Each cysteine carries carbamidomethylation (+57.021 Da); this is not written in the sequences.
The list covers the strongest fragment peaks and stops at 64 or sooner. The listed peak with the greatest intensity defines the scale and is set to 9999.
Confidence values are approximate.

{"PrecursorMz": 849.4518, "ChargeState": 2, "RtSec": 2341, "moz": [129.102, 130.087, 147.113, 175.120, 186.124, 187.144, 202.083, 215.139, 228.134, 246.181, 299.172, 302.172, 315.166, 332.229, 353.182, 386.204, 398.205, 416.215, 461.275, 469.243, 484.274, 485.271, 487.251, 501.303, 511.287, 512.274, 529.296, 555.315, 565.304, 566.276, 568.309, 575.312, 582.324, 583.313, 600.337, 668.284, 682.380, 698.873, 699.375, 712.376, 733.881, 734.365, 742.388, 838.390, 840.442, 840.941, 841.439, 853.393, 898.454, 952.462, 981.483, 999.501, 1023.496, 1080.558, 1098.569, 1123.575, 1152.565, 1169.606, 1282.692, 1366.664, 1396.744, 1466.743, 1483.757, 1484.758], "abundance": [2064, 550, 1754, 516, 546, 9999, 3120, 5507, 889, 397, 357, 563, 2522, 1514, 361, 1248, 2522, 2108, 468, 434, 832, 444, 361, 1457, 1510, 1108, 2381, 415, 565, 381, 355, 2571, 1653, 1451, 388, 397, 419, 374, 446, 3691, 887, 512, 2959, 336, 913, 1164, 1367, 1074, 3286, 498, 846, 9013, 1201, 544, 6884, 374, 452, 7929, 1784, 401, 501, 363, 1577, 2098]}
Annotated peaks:
y1+ +K: 147.113
y3+ +GK: 332.229
y4+ +E: 461.275
y5+ +N: 575.312
y6+ +H: 712.376
y7+ +W: 898.454
y8+ +T: 999.501
y9+ +V: 1098.569
y10+ +A: 1169.606
y11+ +L: 1282.692
y12+ +N: 1396.744
y12++: 698.873
y13+ +S: 1483.757
y13++: 742.388
b2+ +TL: 215.139
b3+ +S: 302.172
b4+ +N: 416.215
b5+ +L: 529.296
b6+ +A: 600.337
b10+: 1123.575
b12+ +NE: 1366.664
y1-H2O+: 129.102
y1-NH3+: 130.087
y8-H2O+: 981.483
y9-H2O+: 1080.558
y10-NH3+: 1152.565
y13-NH3+: 1466.743
y13-NH3++: 733.881
b4-H2O+: 398.205
b5-H2O+: 511.287
b5-NH3+: 512.274
b6-H2O+: 582.324
b6-NH3+: 583.313
b7-NH3+: 682.380
a2+: 187.144
a5+: 501.303
prec-H2O++: 840.442
prec-NH3++: 840.941
internal-GK: 186.124
internal-SN: 202.083
internal-NL: 228.134
internal-NLA: 299.172
internal-LSN: 315.166
internal-SNLA: 386.204
y12++ 13C: 699.375
prec-NH3++ 13C: 841.439
y13+ 13C: 1484.758
Proposed sequence: TLSNLAVTWHNEGKK (99%)
Modifications: none | Formula: C75H120N22O23 | Theoretical neutral mass: 1696.8897 Da | Bonds covered: 12 of 14 | Protein match: Tetratricopeptide repeat protein (MXAN_4870, Q1D2U5) | Residues: 462-476

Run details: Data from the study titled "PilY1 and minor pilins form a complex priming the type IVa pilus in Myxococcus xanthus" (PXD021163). Taxonomy: Myxococcus xanthus DK 1622. Sample conditions: strain: DK1622 derivative. Protease: trypsin. Mass spectrometer: Q Exactive.